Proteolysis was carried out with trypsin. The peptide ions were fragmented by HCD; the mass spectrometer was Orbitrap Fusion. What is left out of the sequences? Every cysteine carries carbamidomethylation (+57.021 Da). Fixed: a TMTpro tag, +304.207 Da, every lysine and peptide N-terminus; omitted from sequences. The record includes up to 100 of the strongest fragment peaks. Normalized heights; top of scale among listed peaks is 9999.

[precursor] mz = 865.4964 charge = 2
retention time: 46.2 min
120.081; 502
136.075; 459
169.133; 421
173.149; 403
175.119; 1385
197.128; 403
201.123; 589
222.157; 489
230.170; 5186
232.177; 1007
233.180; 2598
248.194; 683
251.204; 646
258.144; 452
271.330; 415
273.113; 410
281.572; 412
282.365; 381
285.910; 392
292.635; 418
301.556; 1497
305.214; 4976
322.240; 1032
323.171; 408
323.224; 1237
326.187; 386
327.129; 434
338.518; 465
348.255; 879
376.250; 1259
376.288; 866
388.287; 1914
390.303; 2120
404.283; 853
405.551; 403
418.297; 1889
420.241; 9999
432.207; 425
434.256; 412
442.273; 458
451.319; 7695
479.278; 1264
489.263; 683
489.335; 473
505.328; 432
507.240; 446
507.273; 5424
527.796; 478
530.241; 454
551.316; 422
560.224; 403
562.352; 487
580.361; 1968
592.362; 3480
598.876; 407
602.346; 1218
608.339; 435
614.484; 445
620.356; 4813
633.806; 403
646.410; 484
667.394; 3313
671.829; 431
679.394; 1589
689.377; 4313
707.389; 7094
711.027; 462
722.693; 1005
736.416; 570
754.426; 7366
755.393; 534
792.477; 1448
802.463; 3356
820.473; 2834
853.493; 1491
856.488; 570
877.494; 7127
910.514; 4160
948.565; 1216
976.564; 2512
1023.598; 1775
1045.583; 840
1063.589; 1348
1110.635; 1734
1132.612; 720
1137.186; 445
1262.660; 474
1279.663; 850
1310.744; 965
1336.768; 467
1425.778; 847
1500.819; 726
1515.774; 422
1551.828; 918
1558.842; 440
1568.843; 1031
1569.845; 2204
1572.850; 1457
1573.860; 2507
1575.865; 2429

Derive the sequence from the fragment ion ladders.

Converting the precursor at m/z 865.4964 (2+) to neutral mass gives 1728.978 Da.

y-ion series, C-terminus onward, starting at 19.018 (water plus a proton):
y1 451.319: +432.301 = K(+304.21)
y2 580.361: +129.042 = E
y3 667.394: +87.033 = S
y4 754.426: +87.032 = S
y5 853.493: +99.067 = V
y6 910.514: +57.021 = G
y7 1023.598: +113.084 = L/I
y8 1110.635: +87.037 = S
y10 1310.744: +200.109 = a gap consistent with L/I + S, or T + V
End of the y ladder to MH+: 419.24 = D with the terminal +304.21

Beginning at a proton (1.007), read the b ions from the N-terminus:
b1 420.241: +419.234 = D with the terminal +304.21
b2 507.273: +87.032 = S
b3 620.356: +113.083 = L/I
b4 707.389: +87.033 = S
b5 820.473: +113.084 = L/I
b6 877.494: +57.021 = G
b7 976.564: +99.070 = V
b8 1063.589: +87.025 = S
b10 1279.663: +216.074 = a gap consistent with D + T, or E + S
MH+ - H2O - last b ion: 432.31 = K(+304.21)

DSLSLGVSSEK, calculated mass 1728.975 Da, is the peptide that was matched. Telling L from I takes more than these masses.

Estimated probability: 0.99
Peaks accounted for: internal SL 201.123, internal SLG 258.144, whole tag 305.214, b1 420.241, y1 451.319, a2 479.278, b2-H2O 489.263, b2 507.273, y2-H2O 562.352, y2 580.361, a3 592.362, b3-H2O 602.346, b3 620.356, y3 667.394, a4 679.394, b4-H2O 689.377, b4 707.389, y4-H2O 736.416, y4 754.426, a5 792.477, b5-H2O 802.463, b5 820.473, y5 853.493, precursor-H2O++ 856.488, b6 877.494, y6 910.514, a7 948.565, b7 976.564, y7 1023.598, b8-H2O 1045.583, b8 1063.589, y8 1110.635, b9-H2O 1132.612, b10 1279.663, y10 1310.744